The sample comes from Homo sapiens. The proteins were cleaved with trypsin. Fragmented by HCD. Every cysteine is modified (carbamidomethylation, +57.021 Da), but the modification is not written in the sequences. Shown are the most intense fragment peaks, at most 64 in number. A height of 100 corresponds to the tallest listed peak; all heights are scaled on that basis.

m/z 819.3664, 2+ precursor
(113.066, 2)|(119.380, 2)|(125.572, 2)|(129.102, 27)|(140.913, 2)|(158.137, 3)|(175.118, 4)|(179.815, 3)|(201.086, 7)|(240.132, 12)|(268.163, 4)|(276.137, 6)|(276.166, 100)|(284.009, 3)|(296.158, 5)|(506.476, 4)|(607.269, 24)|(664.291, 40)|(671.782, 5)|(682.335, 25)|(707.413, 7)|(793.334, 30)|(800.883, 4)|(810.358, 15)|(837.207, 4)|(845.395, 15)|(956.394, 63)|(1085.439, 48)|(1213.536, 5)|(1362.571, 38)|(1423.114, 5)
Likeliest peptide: (-17.03)-QLAEKEYEGSEDTR - almost certain
Mods: cyclisation to pyroglutamate on the N-terminus
Chemical formula: C68H104N18O29
Error: -2.1 ppm
Share of listed intensity explained: 83%
Cleavages seen: 9 of 13
Protein: Angiomotin (AMOT, Q4VCS5)
Organism: Homo sapiens
Order not shown by the fragments: Q1-A3, S10-D12
Peak annotations:
mz,ion
276.166,y2
956.394,y8
1085.439,y9
664.291,y6
1362.571,b12
793.334,y7
682.335,b6
607.269,y5
810.358,prec-H2O^2
845.395,b7
201.086,int. AE
296.158,b3
1213.536,y10
671.782,y11^2
175.118,y1
268.163,a3